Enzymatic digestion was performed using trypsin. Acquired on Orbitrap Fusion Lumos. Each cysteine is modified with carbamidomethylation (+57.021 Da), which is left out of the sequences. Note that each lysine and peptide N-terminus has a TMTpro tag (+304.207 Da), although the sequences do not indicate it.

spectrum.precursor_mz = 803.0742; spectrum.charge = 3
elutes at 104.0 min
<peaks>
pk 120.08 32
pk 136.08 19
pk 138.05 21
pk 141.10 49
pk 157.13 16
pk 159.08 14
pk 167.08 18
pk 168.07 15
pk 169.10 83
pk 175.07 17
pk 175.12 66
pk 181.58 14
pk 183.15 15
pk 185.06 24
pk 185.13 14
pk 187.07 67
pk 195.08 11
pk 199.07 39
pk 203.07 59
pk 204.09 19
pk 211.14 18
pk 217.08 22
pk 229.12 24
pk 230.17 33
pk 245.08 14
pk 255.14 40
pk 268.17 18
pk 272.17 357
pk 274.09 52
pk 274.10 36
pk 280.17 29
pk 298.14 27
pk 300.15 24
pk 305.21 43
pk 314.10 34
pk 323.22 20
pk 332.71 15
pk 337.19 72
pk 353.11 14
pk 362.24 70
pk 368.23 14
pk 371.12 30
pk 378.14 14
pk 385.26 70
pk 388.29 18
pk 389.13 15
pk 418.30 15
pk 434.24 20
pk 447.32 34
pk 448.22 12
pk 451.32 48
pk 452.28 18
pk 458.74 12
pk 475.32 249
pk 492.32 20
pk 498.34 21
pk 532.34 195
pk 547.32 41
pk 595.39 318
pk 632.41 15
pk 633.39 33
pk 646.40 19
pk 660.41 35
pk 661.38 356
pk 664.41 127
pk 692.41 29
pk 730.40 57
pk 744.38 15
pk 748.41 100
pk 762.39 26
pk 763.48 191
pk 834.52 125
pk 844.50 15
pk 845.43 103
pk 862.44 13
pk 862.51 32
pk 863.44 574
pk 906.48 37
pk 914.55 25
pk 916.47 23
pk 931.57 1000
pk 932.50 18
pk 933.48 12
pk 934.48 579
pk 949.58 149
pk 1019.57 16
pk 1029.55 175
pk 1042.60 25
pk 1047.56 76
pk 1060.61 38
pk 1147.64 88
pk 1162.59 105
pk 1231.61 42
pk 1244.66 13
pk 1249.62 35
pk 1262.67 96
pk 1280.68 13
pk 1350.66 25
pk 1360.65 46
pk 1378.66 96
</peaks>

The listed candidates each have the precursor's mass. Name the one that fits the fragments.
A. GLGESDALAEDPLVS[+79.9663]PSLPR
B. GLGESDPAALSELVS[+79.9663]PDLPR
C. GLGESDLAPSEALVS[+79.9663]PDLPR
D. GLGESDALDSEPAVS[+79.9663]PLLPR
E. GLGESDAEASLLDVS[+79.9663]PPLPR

D. Matches (b and y ions) = 12 for A, 9 for B, 11 for C, 20 for D and 11 for E.

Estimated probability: 99%
Fragment assignments:
175.12,y1
272.17,y2
385.26,y3
498.34,y4
595.39,y5
762.39,y6
932.50,y8
1029.55,y9
1360.65,y12
362.24,b1
475.32,b2
532.34,b3
661.38,b4
748.41,b5
863.44,b6
934.48,b7
1047.56,b8
1162.59,b9
1249.62,b10
1378.66,b11
255.14,y2-17
368.23,y3-17
664.41,y6-98
744.38,y6-18
332.71,y6-98^2
763.48,y7-98
834.52,y8-98
931.57,y9-98
1060.61,y10-98
1147.64,y11-98
1262.67,y12-98
730.40,b5-18
845.43,b6-18
916.47,b7-18
1231.61,b10-18
447.32,a2
633.39,a4
906.48,a7
1019.57,a8
1350.66,a11
141.10,internal PA-28
157.13,internal AL-28
159.08,internal GE-28
169.10,internal PA
175.07,internal SD-28
183.15,internal PL-28
185.06,internal SD-18
185.13,internal AL
187.07,internal GE
199.07,internal ES-18
203.07,internal SD
211.14,internal PL
217.08,internal ES
229.12,internal LD
268.17,internal PAV
274.10,internal GES
298.14,internal EPA
300.15,internal LGE
378.14,internal S[+79.9663]PL
389.13,internal GESD
305.21,intact tag